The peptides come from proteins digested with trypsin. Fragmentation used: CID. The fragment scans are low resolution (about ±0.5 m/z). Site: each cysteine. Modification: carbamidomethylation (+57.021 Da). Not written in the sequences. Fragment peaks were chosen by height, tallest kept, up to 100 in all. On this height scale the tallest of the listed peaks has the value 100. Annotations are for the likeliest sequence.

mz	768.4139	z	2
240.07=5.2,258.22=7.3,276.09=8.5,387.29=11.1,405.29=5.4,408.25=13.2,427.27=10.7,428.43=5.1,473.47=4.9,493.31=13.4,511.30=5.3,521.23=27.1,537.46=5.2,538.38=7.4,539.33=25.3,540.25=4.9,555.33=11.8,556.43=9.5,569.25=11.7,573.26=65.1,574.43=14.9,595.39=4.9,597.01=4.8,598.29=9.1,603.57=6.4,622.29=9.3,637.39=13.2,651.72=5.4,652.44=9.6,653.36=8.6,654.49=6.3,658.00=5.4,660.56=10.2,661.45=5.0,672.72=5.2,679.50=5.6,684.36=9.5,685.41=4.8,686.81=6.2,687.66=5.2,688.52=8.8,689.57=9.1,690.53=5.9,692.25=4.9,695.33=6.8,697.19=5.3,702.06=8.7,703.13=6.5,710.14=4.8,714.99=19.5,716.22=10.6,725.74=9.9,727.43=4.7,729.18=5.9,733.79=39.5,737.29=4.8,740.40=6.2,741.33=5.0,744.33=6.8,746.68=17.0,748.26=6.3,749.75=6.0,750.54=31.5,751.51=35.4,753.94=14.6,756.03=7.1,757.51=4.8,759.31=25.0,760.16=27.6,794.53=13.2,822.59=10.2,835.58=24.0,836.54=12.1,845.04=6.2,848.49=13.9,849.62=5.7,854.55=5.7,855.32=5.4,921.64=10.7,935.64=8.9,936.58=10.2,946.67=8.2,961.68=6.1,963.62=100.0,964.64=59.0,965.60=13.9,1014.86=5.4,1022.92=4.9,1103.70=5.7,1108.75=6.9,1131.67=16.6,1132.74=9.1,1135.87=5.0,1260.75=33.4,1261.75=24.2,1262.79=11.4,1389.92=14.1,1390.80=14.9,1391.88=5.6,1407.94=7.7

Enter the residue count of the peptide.
Number of residues: 13.

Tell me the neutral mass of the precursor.
Multiplying (m/z − 1.00728) by 2 gives a neutral mass of 1534.813 Da.

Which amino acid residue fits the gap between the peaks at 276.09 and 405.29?
It works out to 129.20, which fits glutamate (E) (residue mass 129.04).

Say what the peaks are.
258.22 = y2-H2O, 276.09 = y2, 387.29 = y3-H2O, 405.29 = y3, 573.26 = y5, 574.43 = y5 M+1, 684.36 = y6-NH3, 685.41 = y6-NH3 M+1, 688.52 = b6, 689.57 = y11++, 759.31 = prec-H2O++, 835.58 = b7, 836.54 = b7 M+1, 848.49 = y7, 849.62 = y7 M+1, 935.64 = a8, 946.67 = b8-NH3, 961.68 = y8, 963.62 = b8, 964.64 = b8 M+1, 1103.70 = a10, 1108.75 = y9, 1131.67 = b10, 1132.74 = b10 M+1, 1260.75 = b11, 1261.75 = b11 M+1, 1389.92 = b12, 1390.80 = b12 M+1

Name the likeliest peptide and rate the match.
GTIRFIFQPAEEK
P(correct): 99%

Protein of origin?
Amidohydrolase AmhX (amhX, P54983), residues 115 to 127.

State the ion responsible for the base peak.
That peak, m/z 963.62, is b8: the first 8 residues (GTIRFIFQ), charge 1+.

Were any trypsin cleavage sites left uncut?
1 left uncut: after R4.

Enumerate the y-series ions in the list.
y2, y3, y5, y7, y8, y9 and y11.